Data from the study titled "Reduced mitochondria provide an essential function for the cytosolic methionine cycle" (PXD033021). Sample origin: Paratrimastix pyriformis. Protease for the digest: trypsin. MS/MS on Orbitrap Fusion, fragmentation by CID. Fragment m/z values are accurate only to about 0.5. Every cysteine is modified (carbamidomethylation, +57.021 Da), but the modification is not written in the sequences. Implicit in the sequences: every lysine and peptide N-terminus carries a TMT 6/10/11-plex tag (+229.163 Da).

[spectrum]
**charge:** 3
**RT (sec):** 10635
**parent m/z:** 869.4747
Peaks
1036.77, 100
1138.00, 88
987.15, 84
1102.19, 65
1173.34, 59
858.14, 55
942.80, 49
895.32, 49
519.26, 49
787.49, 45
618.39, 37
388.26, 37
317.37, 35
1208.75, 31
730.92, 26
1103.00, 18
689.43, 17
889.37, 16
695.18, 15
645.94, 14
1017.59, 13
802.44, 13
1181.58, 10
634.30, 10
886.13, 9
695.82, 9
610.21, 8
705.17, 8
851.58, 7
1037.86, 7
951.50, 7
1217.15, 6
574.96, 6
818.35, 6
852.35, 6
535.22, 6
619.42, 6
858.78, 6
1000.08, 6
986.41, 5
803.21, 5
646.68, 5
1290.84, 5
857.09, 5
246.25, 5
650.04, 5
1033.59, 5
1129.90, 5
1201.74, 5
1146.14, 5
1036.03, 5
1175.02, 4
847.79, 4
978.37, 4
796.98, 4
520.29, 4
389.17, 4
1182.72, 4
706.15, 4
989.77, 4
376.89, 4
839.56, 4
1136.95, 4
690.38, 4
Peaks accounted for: 246.25 (y2 +AR), 317.37 (y3 +A), 388.26 (y4 +A), 535.22 (y5 +M(+15.99)), 634.30 (y6 +V), 818.35 (y8 +IA), 1033.59 (y10 +QS), 1290.84 (b10), 645.94 (b10^2+), 695.82 (b11^2+ +V), 730.92 (b12^2+ +A), 787.49 (b13^2+ +L), 851.58 (b14^2+ +Q), 895.32 (b15^2+ +S), 951.50 (b16^2+ +I), 987.15 (b17^2+ +A), 1036.77 (b18^2+ +V), 1181.58 (b21^2+ +M(+15.99)AA), 1201.74 (b9-18), 886.13 (b15-18^2+), 942.80 (b16-18^2+), 389.17 (y4 iso1)
Candidate: LTYESPEVAAVALQSIAVM(+15.99)AAAR (0.90)
Mods: oxidation on M19
Molecular formula: C112[13C]4H193N28[15N]O36S
Theoretical neutral mass: 2605.3988 Da
Mass error: +1.3 ppm
Intensity explained: 46%
Bonds covered: 12 of 22
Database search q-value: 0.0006
Protein match: AP-3 complex subunit beta (PAPYR_3863, A0ABQ8URH9)
Residues: 365-387
Order not shown by the fragments: L1-A10, A22-R23